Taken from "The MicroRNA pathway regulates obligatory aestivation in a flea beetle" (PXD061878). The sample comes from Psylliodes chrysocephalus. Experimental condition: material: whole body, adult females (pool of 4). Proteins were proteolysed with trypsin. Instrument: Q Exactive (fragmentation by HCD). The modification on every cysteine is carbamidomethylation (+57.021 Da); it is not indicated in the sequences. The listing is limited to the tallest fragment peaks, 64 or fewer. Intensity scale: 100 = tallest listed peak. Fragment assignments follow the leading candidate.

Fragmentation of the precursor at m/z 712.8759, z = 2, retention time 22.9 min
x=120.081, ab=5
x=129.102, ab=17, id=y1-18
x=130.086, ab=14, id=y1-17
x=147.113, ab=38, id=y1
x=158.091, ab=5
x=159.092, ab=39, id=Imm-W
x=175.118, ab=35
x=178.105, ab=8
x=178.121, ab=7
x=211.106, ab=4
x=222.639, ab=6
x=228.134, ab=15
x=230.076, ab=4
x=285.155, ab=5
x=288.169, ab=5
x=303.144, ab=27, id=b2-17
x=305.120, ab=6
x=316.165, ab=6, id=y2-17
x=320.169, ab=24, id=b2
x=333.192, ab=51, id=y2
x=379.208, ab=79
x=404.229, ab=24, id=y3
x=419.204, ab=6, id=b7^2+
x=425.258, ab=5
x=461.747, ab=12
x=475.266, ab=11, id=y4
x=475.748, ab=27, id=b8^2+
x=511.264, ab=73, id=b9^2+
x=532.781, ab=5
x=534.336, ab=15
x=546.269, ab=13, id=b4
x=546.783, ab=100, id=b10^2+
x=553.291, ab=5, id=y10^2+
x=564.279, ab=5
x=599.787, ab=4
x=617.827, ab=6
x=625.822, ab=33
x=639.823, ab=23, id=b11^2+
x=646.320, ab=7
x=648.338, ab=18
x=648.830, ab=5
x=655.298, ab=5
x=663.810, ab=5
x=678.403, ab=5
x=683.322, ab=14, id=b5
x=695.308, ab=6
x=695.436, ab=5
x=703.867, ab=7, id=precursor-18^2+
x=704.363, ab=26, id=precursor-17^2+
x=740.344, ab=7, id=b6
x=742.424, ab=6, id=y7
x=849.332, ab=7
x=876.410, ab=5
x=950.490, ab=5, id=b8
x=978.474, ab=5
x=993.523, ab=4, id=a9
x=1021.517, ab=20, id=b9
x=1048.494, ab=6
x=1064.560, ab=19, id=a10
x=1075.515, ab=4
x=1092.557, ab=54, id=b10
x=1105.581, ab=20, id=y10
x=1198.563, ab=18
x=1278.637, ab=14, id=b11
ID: YRPEHGPLAAWK [confident]
Modifications: none
Chemical formula: C67H97N19O16
Intensity explained: 65%
Bonds covered: 9 of 11
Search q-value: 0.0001
From protein: Large ribosomal subunit protein uL16 (PSYICH_LOCUS15058, A0A9P0GMD6)
Protein positions: 199-210
Measured neutral mass: 1423.737 Da